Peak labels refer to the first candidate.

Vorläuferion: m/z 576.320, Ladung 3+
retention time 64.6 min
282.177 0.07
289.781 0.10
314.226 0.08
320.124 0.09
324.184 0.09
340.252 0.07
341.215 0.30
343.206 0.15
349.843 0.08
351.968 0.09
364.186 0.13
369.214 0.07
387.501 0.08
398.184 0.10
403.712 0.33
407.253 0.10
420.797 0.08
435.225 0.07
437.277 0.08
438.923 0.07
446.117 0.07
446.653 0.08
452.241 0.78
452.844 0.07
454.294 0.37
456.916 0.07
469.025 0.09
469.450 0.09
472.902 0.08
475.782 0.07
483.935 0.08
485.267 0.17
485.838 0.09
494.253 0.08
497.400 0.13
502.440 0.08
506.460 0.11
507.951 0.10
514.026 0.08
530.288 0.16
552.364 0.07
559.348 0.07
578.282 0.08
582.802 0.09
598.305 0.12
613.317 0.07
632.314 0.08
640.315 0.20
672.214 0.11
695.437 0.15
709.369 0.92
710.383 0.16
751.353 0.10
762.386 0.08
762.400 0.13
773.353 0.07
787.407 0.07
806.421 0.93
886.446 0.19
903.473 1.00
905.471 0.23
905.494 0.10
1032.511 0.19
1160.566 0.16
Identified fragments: 324.184 [b3-NH3+], 341.215 [b3+], 343.206 [y3+], 403.712 [y7++], 437.277 [b4-NH3+], 452.241 [y8++], 454.294 [b4+], 632.314 [internal PPPT(-h2o)WA], 695.437 [b6+], 709.369 [y6+], 806.421 [y7+], 886.446 [y8-NH3+], 903.473 [y8+], 1032.511 [y9+], 1160.566 [y10+]
Peptide: LINLLQEPPPT(-h2o)WAPR
ID confidence: very likely, 85%
Theoretical neutral mass: 1725.9566 Da | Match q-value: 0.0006 | Residues the ladder does not order: L1-N3, P10-W12, A13-R15

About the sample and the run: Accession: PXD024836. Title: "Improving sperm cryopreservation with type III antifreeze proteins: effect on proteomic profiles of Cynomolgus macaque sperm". Conditions of this sample: organism: Macaca fascicularis; material: sperm. The proteins had been digested by trypsin. Spectra were acquired on timsTOF Pro.